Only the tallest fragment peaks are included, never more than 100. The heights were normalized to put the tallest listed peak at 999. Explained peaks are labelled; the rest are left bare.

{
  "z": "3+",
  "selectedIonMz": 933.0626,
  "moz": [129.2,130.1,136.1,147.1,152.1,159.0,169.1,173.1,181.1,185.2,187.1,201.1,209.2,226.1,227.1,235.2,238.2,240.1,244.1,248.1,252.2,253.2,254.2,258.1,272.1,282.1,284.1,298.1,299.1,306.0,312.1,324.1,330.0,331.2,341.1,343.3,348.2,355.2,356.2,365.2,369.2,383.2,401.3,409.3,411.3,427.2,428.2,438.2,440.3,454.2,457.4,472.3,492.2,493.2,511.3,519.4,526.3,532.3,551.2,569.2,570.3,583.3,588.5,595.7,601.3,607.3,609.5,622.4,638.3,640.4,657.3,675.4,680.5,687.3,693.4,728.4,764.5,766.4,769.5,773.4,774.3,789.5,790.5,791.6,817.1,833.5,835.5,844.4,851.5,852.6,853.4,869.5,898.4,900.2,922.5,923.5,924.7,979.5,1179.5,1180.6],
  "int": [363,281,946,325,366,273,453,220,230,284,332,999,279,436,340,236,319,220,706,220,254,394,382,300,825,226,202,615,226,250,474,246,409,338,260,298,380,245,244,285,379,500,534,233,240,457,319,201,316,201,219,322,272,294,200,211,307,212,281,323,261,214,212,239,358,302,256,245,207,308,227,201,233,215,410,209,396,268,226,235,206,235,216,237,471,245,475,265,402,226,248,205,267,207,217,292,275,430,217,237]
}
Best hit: unidentified
Precursor neutral mass: 2796.166 Da

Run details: Sample from Mus musculus. The data come from Orbitrap Fusion Lumos. The fragment scans are low resolution (about ±0.5 m/z).